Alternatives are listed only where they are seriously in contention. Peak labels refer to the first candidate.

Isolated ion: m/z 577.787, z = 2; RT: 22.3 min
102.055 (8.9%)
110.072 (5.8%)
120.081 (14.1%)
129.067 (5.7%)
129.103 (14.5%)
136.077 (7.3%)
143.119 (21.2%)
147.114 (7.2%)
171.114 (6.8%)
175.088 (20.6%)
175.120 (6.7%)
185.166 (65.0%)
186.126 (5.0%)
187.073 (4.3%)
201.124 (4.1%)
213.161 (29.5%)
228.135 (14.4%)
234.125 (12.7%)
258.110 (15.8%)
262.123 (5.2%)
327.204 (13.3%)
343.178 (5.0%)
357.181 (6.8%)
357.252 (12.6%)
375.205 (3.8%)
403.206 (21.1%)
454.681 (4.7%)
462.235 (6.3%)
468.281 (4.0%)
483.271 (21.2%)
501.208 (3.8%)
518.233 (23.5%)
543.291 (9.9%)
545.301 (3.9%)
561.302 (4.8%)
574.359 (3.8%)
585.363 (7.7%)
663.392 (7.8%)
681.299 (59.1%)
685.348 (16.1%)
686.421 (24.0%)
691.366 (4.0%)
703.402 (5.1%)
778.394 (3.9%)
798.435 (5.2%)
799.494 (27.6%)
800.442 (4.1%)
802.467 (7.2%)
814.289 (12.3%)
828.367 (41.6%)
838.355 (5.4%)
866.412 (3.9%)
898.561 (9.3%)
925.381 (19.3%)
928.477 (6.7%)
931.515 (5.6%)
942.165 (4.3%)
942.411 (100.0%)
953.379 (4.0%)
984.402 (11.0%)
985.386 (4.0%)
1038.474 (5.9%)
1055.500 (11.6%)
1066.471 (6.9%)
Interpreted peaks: y_1+ +R = 175.120 | y_3+ +NN = 403.206 | y_4+ +D = 518.233 | y_5+ +Y = 681.299 | y_6+ +F = 828.367 | y_7+ +N = 942.411 | y_8+ +L = 1055.500 | b_2+ +VL = 213.161 | b_3+ +N = 327.204 | b_7+ = 866.412 | y_4-NH3+ = 501.208 | y_7-NH3+ = 925.381 | y_8-NH3+ = 1038.474 | a_2+ = 185.166 | int LN = 228.135 | int NF-CO = 234.125 | int NF = 262.123 | int LNF = 375.205 | Imm-F = 120.081 | Imm-Y = 136.077
Best hit: VLNFYDNNR
Assignment confidence: 99%
PTMs: none; Molecular formula: C51H75N15O16; Theoretical neutral mass: 1153.5516 Da; Explained intensity: 55%; Protein match: Sigma-54-dependent Fis family transcriptional regulator (C3Y92_00605, A0A4P6HFU7); Residues: 411-419
Looks chimeric with: AGEVITVEPIK (2+, m/z 578.34): b_2+ = 129.067 | y_1+ = 147.114 | b_3+ = 258.110 | b_4+ = 357.181 | y_3+ = 357.252 | y_5+ = 585.363 | y_7+ = 799.494 | y_8+ = 898.561

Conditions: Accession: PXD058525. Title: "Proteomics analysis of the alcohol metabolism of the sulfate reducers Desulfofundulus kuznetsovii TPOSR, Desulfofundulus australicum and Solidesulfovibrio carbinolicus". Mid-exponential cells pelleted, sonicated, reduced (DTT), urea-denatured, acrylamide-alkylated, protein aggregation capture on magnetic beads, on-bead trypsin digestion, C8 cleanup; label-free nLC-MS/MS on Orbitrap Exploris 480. Sample details: material: cells; genotype: wild type; treatment: electron donor: ethanol; dose: 20 mM; medium: sulfate basal medium with cobalt and vitamin B12; time: mid-exponential phase. Proteolysis was carried out with trypsin. MS/MS on Orbitrap Exploris 480, fragmentation by HCD.